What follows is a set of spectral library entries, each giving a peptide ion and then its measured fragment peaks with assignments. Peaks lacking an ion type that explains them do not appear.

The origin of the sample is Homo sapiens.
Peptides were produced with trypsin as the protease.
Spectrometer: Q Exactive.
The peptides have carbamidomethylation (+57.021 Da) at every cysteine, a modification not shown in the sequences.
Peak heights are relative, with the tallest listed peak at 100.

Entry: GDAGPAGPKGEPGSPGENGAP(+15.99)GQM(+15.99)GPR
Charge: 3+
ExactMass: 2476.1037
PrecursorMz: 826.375
masses: [101.071, 102.055, 175.119, 224.103, 226.082, 226.119, 242.113, 244.093, 255.146, 283.104, 283.140, 283.176, 284.124, 299.135, 301.114, 329.194, 341.146, 355.682, 370.173, 380.155, 387.682, 398.167, 451.194, 455.188, 469.204, 476.229, 498.230, 508.216, 526.226, 597.312, 618.293, 641.778, 650.289, 661.309, 710.357, 774.356, 781.399, 808.396, 838.416, 902.415, 909.445, 937.437, 952.460, 1016.458, 1081.500, 1091.512, 1138.527, 1144.531, 1160.534, 1178.544, 1202.525, 1235.573]
heights: [4, 5, 7, 6, 6, 25, 10, 5, 4, 6, 6, 8, 36, 8, 8, 12, 5, 9, 5, 5, 37, 21, 4, 11, 4, 4, 4, 5, 9, 6, 8, 9, 11, 9, 100, 81, 9, 4, 20, 15, 4, 27, 18, 13, 5, 5, 8, 5, 10, 20, 4, 9]
annotation: ["imm Q", "imm E", "y1", "int(PGS-H2O)", "b3-H2O", "int(AGP)", "int(PGS)", "b3", "y2-NH3", "b4-H2O", "int(GPAG)", "int(GPK)", "int(GEP)", "int(P(+15.99)GQ)", "b4", "y3", "int(DAGP)", "y7-CH4SO^2", "a5", "b5-H2O", "y7^2", "b5", "b6-H2O", "int(PGENG)", "b6", "y4", "a7", "b7-H2O", "b7", "y6-CH4SO", "y13-CH4SO^2", "y13-NH3^2", "y13^2", "y6", "y7-CH4SO", "y7", "y8-CH4SO", "b10", "y9-CH4SO", "y9", "a11", "b11", "y10-CH4SO", "y10", "y11-CH4SO", "b13", "y12-CH4SO", "y25-NH3^2", "b14-H2O", "b14", "y12", "y13-CH4SO"]
Confidence: very likely